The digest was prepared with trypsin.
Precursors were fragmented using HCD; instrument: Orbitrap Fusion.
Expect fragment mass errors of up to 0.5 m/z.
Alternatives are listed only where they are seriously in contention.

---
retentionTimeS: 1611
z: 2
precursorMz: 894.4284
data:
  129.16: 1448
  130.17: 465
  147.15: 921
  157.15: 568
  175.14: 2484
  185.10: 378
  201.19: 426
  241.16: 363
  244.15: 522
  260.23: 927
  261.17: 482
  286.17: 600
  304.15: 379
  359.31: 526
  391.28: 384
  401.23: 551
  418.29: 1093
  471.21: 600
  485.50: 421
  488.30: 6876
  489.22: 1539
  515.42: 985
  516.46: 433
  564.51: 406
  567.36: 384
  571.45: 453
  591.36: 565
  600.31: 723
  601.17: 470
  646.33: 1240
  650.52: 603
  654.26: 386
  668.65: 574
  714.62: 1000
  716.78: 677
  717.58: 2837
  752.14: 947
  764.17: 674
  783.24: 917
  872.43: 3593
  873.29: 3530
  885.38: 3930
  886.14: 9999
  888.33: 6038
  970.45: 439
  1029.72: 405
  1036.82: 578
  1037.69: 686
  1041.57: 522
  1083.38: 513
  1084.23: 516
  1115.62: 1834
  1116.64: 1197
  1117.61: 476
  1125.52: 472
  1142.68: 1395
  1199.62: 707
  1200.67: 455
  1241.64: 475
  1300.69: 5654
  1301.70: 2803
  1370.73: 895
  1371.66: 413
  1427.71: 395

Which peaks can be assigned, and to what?
mz,ion
488.30,b4
1300.69,y13
885.38,p-H2O 2+
1301.70,y13 13C
175.14,y1
489.22,b4 13C
129.16,a1
1142.68,y11
646.33,b6
418.29,y3
752.14,y15 2+
1370.73,b14
471.21,b4-NH3
157.15,y1-H2O
401.23,y3-NH3
1041.57,b11
1241.64,b13
1125.52,y11-NH3
970.45,b10
1371.66,b14 13C
304.15,y2

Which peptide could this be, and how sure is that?
1. RESDGTPGGLASLENER: 99%

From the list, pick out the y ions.
y1, y2, y3, y11, y13 and y15.